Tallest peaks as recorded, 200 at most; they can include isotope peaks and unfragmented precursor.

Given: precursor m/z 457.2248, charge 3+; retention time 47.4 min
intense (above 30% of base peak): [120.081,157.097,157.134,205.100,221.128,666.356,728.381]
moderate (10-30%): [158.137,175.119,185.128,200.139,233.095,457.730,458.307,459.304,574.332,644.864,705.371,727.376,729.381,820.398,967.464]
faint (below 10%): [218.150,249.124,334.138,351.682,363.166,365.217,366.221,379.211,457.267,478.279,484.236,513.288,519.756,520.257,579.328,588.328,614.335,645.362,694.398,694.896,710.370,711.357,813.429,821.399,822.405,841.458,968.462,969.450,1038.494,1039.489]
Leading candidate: TMVAFDMDGKVR, 0.99
Chemical formula: C58H96N16O18S2
Monoisotopic mass: 1368.6530 Da
Precursor mass error: -0.3 ppm
Share of listed intensity explained: 33%
Backbone bonds with an ion: 8 of 11
Protein: N-alpha-acetyltransferase 35, NatC auxiliary subunit (Naa35, Q6PHQ8)
Position in protein: 592-603
Marked peaks: 175.119 (y(1)), 459.304 (y(4)), 574.332 (y(5)), 705.371 (y(6)), 820.398 (y(7)), 967.464 (y(8)), 484.236 (y(8)^2+), 1038.494 (y(9)), 519.756 (y(9)^2+), 233.095 (b(2)), 205.100 (a(2)), 334.138 (int(AFD)), 120.081 (F immonium), 520.257 (y(9)^2+ iso1), 821.399 (y(7) iso1), 822.405 (y(7) iso2), 968.462 (y(8) iso1), 1039.489 (y(9) iso1)
Further peaks fit a co-eluting peptide: TFSTVFGR/2 at m/z 457.74, with 249.124 (b(2)), 379.211 (y(3)), 478.279 (y(4)), 579.328 (y(5)), 666.356 (y(6)), 813.429 (y(7))

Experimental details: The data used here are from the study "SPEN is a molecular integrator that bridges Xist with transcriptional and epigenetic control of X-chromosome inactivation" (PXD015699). The sample was sourced from Mus musculus. Enzymatic digestion was performed using trypsin. MS2 spectra: HCD, acquired on Q Exactive HF-X.